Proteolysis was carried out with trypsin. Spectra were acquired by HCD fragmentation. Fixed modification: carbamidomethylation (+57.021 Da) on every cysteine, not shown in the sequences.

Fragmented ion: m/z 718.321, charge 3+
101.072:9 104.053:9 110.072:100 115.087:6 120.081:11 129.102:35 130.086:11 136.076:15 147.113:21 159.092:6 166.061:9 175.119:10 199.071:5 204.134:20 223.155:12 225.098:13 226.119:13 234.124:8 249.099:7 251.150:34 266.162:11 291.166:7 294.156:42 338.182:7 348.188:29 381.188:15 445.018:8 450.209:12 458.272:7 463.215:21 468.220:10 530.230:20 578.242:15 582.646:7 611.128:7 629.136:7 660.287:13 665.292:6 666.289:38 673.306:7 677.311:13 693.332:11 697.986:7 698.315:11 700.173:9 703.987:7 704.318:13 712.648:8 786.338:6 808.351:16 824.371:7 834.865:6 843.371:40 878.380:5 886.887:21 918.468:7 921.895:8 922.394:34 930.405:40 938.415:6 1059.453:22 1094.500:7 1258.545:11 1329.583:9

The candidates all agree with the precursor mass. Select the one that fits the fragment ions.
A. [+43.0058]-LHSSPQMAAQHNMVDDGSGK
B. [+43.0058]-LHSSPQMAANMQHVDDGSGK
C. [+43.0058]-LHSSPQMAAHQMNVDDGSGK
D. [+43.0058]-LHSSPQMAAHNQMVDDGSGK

Best fit: A
How many b and y ions match? 24 for A, 18 for B, 19 for C and 20 for D.

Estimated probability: 99%
Fragment annotation: [(147.113, "y1"), (204.134, "y2"), (291.166, "y3"), (348.188, "y4"), (463.215, "y5"), (578.242, "y6"), (677.311, "y7"), (808.351, "y8"), (922.394, "y9"), (1059.453, "y10"), (530.230, "y10++"), (1258.545, "y12"), (1329.583, "y13"), (665.292, "y13++"), (843.371, "y16++"), (886.887, "y17++"), (930.405, "y18++"), (666.289, "y19+++"), (294.156, "b2"), (381.188, "b3"), (468.220, "b4"), (693.332, "b6"), (824.371, "b7"), (1094.500, "b10"), (673.306, "b12++"), (130.086, "y1-NH3"), (660.287, "y7-NH3"), (786.338, "y15-NH3++"), (834.865, "y16-NH3++"), (921.895, "y18-NH3++"), (450.209, "b4-H2O"), (878.380, "b8-NH3"), (129.102, "a1"), (266.162, "a2"), (712.648, "prec-NH3+++"), (225.098, "int(HS)"), (226.119, "int(PQ)"), (101.072, "Q immonium"), (104.053, "M immonium"), (110.072, "H immonium")]